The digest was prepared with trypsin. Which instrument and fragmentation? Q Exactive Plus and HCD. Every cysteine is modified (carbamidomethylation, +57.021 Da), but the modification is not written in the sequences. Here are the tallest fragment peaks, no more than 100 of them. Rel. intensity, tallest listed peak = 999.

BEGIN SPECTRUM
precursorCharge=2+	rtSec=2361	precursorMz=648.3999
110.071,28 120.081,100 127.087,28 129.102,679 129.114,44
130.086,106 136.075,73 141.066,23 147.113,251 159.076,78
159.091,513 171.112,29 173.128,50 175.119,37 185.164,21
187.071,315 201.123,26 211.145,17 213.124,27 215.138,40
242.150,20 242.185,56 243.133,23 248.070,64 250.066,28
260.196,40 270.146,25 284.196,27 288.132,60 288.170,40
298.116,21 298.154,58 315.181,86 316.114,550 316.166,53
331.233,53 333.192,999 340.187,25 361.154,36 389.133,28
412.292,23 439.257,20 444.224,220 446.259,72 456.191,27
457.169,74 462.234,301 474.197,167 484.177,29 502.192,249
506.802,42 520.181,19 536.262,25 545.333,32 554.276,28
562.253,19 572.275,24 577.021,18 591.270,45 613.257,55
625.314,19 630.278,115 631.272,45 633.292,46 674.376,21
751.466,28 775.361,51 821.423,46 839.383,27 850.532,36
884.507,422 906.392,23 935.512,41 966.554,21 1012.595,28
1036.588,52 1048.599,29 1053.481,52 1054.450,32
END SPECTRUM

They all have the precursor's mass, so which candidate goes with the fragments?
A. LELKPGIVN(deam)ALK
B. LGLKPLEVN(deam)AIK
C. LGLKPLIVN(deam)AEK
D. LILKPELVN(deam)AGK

B, i.e. LGLKPLEVN(deam)AIK.

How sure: 99%
Marked peaks: [(129.102, "y1-H2O"), (130.086, "y1-NH3"), (147.113, "y1"), (171.112, "b2"), (242.185, "y2-H2O"), (260.196, "y2"), (284.196, "b3"), (331.233, "y3"), (412.292, "b4"), (446.259, "y4"), (506.802, "y9 2+"), (545.333, "y5"), (674.376, "y6"), (751.466, "b7"), (850.532, "b8"), (884.507, "y8"), (1012.595, "y9"), (1036.588, "b10")]